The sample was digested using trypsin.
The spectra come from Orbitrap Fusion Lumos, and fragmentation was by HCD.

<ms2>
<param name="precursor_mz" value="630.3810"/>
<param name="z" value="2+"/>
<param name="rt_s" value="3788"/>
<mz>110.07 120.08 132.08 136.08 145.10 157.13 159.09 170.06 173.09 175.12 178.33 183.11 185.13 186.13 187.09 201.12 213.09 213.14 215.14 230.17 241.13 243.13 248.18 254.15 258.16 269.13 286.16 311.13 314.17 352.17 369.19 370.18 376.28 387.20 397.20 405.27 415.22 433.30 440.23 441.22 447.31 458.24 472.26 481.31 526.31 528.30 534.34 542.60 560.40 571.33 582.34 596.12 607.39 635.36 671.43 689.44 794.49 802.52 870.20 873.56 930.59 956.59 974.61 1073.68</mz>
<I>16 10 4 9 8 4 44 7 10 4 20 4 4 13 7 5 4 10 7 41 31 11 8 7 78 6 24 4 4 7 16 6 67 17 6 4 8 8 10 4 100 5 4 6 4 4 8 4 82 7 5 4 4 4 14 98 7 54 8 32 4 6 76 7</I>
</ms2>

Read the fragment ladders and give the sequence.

The precursor appears at m/z 630.3810 with charge 2+; its neutral mass is 1258.747 Da.

Stepping through the y ions from the C-terminus, beginning from water plus a proton (19.018):
y1 376.28: +357.26 = K(+229.16)
y2 447.31: +71.03 = A
y3 560.40: +113.09 = L/I
y4 689.44: +129.04 = E
y5 802.52: +113.08 = L/I
y6 873.56: +71.04 = A
y7 974.61: +101.05 = T
y8 1073.68: +99.07 = V
Taking the last y ion from MH+ leaves 186.07 = W

Starting from a proton (1.007), the b series reads from the N-terminus:
b2 286.16: +285.15 = perhaps E + R, or V + W (order unknown)
b3 387.20: +101.04 = T
b4 458.24: +71.04 = A
b5 571.33: +113.09 = L/I

Sequence matched: WVTALELAK[+229.1629] (theoretical mass 1258.749 Da). These steps cannot tell L from I.

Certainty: 99%
Fragment assignments: 376.28 y1 +K[+229.1629] | 447.31 y2 +A | 560.40 y3 +L | 689.44 y4 +E | 802.52 y5 +L | 873.56 y6 +A | 974.61 y7 +T | 1073.68 y8 +V | 286.16 b2 +WV | 387.20 b3 +T | 458.24 b4 +A | 571.33 b5 +L | 671.43 y4-H2O | 956.59 y7-H2O | 369.19 b3-H2O | 440.23 b4-H2O | 258.16 a2 | 145.10 int(TA-CO) | 157.13 int(AL-CO) | 173.09 int(TA) | 183.11 int(VT-H2O) | 185.13 int(AL) | 201.12 int(VT) | 215.14 int(LE-CO) | 243.13 int(LE) | 314.17 int(ALE) | 415.22 int(TALE) | 159.09 W immonium | 230.17 tag ion